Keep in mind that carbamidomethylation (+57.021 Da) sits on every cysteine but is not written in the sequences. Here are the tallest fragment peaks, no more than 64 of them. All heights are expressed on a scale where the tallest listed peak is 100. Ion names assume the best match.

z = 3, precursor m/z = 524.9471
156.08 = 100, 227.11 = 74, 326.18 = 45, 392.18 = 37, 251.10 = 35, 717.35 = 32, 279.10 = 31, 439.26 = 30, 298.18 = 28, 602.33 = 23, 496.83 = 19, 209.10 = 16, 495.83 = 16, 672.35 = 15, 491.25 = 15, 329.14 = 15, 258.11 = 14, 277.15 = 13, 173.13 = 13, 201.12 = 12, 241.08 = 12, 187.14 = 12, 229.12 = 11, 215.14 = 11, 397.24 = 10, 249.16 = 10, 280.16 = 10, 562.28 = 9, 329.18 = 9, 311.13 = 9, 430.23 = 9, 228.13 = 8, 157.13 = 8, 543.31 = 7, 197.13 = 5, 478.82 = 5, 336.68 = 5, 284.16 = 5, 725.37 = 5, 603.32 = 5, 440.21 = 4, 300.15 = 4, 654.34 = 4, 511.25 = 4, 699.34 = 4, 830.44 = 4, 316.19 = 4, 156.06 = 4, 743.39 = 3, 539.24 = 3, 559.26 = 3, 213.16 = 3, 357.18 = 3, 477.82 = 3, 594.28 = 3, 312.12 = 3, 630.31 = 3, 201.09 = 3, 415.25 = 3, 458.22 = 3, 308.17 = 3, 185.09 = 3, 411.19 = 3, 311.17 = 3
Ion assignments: 156.08 y1, 173.13 internal TV-CO, 187.14 a2, 197.13 b2-H2O, 201.09 internal EA, 201.12 internal TV, 209.10 y2-H2O, 213.16 internal IV, 215.14 b2, 227.11 y2, 228.13 internal VQ, 229.12 internal ID, 249.16 internal YI-CO, 251.10 internal DY-CO, 258.11 internal QE, 277.15 internal YI, 279.10 internal DY, 298.18 b3-H2O, 300.15 internal AID, 308.17 y3-H2O, 311.13 internal QEA-H2O, 311.17 internal TVQ-H2O, 316.19 b3, 326.18 y3, 329.14 internal QEA, 329.18 internal TVQ, 357.18 internal VQE, 392.18 internal IDY, 397.24 b4-H2O, 415.25 b4, 430.23 internal TTVQ, 439.26 y4, 458.22 internal TVQE, 491.25 internal DYIV, 543.31 b5, 602.33 y5, 654.34 b6-H2O, 672.35 b6, 699.34 y6-H2O, 717.35 y6, 743.39 b7, 830.44 y7
Match: ITTVQEAIDYIVAH [confident]
Modifications: none; Chemical formula: C71H113N17O23; Calculated monoisotopic mass: 1571.8195 Da; Precursor error: -0.0 ppm; Matched intensity: 84%; Backbone bonds with an ion: 12 of 13; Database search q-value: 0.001; Protein's organism: Pseudomonas aeruginosa; Precursor neutral mass: 1571.819 Da; Termini: one end was not made by the enzyme; Residues the ladder does not order: I1-T2

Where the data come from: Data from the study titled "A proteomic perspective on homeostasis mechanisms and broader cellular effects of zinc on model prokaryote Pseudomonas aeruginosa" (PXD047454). The specimen is from Pseudomonas aeruginosa PAO1. Experimental condition: material: cells; medium: M9 minimal medium; time: 16 h (mid-log phase). Digested with trypsin. Acquisition instrument: Q Exactive.